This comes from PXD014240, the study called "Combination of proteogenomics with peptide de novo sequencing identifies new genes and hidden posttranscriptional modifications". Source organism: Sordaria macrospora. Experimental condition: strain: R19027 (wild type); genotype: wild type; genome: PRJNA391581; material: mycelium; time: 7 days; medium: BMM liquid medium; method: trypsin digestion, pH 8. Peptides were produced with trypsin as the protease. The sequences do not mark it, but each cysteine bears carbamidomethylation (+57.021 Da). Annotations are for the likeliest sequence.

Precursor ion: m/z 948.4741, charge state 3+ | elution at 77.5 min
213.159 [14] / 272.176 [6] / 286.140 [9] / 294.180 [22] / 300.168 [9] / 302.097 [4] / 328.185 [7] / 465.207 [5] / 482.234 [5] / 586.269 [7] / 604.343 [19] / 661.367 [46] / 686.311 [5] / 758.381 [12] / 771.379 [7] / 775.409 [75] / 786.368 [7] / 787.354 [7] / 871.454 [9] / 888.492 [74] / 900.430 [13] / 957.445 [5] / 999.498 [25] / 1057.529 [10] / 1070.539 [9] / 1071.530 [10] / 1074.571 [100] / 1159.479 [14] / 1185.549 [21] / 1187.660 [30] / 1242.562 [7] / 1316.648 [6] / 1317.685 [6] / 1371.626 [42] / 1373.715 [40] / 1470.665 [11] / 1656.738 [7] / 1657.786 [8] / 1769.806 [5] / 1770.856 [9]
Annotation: 294.180: y(2), 604.343: y(5), 661.367: y(6), 775.409: y(7), 888.492: y(8), 1074.571: y(9), 1187.660: y(10), 1373.715: y(12), 213.159: b(2), 328.185: b(3), 586.269: b(5), 771.379: b(7), 900.430: b(8), 999.498: b(9), 1070.539: b(10), 1185.549: b(11), 1242.562: b(12), 1371.626: b(13), 686.311: b(13)^2, 1656.738: b(16), 758.381: y(7)-NH3, 871.454: y(8)-NH3, 1057.529: y(9)-NH3, 272.176: int. LW-CO, 286.140: int. VAD, 300.168: int. LW, 302.097: int. DGE
Best hit: LVDEEGKEVADGEVGELWINGPNVFK
P(correct): 99%
Alternative assignments: none in contention
Elemental formula: C127H195N31O43 | Calculated mass: 2842.4025 Da | Explained intensity: 86% | Bonds covered: 18 of 25 | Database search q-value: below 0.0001